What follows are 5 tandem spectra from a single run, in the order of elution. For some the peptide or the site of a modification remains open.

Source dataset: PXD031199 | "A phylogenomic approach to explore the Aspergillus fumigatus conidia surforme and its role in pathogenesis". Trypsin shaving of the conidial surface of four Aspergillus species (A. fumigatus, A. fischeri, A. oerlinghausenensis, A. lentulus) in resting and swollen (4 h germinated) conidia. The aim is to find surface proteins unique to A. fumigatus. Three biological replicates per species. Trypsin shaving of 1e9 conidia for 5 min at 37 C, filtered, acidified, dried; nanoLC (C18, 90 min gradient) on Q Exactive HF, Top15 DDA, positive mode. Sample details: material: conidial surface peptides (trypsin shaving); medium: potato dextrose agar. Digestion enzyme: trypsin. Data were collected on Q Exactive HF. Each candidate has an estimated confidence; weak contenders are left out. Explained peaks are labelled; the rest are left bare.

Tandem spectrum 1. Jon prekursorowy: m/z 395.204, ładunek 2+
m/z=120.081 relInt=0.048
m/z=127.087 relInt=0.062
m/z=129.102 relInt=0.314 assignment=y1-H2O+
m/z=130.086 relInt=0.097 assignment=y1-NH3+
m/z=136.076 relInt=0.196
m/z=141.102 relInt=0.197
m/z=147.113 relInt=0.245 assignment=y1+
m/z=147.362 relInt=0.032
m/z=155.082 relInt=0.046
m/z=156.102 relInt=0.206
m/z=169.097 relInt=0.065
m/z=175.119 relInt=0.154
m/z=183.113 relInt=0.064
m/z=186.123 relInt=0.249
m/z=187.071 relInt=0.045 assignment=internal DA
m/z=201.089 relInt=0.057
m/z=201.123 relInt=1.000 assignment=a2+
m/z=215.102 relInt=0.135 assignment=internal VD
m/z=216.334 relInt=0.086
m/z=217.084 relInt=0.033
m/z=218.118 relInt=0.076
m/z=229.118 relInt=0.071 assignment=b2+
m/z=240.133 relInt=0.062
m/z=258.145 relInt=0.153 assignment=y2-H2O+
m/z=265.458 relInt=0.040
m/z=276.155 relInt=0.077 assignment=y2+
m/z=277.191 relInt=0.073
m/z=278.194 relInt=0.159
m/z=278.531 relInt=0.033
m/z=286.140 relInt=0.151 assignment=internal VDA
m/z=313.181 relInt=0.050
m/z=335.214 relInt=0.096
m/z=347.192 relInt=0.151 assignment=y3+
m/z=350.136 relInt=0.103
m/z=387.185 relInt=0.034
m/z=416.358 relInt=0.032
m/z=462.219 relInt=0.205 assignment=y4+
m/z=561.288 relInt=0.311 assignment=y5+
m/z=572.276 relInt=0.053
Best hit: DIVDAEK - fairly high
Order not fixed by the main ion series: D1-I2

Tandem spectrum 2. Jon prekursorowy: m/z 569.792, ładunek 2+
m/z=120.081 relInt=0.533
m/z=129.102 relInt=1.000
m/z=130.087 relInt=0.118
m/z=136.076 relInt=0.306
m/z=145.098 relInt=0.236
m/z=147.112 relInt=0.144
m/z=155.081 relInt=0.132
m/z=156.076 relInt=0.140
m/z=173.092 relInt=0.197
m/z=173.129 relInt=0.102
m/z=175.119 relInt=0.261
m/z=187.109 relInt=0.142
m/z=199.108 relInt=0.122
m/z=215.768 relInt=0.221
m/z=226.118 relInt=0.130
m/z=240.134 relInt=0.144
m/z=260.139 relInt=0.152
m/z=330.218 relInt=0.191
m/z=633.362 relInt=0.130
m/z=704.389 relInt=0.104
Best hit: unidentified

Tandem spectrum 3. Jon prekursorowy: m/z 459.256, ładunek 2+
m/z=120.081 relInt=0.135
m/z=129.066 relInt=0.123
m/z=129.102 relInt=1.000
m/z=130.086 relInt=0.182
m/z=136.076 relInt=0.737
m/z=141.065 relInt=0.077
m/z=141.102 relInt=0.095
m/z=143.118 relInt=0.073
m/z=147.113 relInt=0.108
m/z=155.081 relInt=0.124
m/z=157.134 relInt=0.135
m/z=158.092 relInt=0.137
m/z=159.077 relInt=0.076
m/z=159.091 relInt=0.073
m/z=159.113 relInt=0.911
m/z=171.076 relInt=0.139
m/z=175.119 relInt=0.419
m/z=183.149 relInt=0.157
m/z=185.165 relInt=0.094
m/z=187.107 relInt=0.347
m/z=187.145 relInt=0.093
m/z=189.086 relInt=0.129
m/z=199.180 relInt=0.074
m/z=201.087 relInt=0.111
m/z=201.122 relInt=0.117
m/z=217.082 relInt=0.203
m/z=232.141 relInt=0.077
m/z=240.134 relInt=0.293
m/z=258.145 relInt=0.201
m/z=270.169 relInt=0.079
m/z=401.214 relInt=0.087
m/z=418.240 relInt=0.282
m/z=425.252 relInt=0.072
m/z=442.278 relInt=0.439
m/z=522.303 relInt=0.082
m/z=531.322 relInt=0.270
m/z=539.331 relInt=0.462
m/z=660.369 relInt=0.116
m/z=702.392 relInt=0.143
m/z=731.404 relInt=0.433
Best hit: not identified

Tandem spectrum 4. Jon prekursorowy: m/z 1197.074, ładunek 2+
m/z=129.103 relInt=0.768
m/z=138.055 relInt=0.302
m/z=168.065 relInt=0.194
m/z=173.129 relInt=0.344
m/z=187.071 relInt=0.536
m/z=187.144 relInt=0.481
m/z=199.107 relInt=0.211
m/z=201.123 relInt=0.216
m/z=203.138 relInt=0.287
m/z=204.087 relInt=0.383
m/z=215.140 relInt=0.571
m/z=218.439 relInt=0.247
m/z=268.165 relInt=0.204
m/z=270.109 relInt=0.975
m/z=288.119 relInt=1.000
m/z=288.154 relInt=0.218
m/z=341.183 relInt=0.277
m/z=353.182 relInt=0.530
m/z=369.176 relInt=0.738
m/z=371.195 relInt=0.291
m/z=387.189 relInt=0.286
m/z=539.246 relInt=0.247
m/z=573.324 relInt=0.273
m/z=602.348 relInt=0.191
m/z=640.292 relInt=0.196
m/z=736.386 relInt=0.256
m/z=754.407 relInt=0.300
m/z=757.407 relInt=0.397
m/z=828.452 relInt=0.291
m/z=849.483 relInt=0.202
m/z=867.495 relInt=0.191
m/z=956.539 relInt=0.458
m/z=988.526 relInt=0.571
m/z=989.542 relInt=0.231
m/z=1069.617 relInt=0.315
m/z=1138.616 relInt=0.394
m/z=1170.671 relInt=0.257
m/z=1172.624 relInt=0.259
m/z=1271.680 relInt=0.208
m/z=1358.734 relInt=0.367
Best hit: no confident match

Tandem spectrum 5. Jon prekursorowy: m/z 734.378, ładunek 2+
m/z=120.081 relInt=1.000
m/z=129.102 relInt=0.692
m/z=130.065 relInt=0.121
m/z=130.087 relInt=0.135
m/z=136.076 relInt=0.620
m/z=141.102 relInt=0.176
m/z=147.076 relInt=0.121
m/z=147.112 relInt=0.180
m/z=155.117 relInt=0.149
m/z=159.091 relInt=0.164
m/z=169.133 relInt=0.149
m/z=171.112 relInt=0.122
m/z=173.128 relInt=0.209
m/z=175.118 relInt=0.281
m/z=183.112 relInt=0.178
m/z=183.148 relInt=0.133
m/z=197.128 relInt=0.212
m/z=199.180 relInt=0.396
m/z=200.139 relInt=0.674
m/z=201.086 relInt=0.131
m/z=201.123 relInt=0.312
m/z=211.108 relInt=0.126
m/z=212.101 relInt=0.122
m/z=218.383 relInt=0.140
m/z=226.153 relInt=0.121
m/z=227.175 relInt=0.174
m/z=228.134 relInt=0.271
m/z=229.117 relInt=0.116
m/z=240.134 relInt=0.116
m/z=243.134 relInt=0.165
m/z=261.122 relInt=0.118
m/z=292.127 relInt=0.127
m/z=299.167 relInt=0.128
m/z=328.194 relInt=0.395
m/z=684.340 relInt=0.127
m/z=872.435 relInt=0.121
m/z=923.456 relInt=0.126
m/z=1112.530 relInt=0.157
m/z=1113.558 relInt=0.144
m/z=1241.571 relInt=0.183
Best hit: unassigned